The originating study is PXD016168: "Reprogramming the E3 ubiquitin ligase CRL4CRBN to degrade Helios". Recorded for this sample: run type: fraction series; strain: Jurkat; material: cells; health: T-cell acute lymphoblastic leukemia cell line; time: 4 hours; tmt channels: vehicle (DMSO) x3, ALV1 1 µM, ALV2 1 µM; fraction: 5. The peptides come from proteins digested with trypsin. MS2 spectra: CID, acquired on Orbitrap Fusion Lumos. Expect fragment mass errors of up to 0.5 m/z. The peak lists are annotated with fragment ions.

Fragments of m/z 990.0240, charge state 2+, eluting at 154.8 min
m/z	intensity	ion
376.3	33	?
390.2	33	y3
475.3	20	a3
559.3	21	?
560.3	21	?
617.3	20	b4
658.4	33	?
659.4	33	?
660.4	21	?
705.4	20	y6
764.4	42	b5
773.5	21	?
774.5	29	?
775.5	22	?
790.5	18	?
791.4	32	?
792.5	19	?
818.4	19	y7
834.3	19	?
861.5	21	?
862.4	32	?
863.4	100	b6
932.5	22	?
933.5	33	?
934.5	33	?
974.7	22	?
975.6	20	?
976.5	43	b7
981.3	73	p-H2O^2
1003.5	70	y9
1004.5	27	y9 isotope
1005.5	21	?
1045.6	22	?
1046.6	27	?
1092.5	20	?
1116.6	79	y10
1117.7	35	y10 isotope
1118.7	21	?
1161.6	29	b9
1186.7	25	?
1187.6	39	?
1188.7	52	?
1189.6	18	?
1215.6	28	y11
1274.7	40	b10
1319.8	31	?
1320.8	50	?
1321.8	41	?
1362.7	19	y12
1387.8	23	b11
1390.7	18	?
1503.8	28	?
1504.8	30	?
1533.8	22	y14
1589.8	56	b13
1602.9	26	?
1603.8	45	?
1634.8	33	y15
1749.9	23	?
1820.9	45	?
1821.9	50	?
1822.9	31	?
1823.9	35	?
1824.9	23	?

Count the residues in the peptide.
Length: 16 residues.

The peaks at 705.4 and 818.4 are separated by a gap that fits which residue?
gap=113.0; residue=leucine or isoleucine (L/I); residue mass=113.1

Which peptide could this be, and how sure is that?
(tmt)-DTGNFVIGQILSDQSR - 99%